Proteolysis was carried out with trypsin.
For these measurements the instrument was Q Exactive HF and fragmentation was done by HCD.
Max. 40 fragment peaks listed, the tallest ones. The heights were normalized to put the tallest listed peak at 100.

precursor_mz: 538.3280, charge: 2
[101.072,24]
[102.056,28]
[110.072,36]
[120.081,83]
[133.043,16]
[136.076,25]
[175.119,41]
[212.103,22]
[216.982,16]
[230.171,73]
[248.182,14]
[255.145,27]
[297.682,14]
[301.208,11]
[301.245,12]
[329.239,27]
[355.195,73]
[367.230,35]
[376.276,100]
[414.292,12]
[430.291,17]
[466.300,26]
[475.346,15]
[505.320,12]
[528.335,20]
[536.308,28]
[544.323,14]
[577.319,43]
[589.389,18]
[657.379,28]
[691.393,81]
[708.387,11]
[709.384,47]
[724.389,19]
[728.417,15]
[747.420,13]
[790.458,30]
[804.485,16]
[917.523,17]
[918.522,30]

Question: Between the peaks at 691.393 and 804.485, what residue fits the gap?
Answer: That is a gap of 113.092, so it matches leucine or isoleucine (L/I) (residue mass 113.084).

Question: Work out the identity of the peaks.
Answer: 175.119 [y1], 747.420 [y6], 329.239 [b1], 430.291 [b2], 691.393 [b4], 804.485 [b5], 255.145 [y2-17], 301.245 [a1], 120.081 [imm F], 230.171 [cleaved tag]

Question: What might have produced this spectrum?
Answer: [+229.1629]-VTFNIPR
Confidence: high
Could also be: none found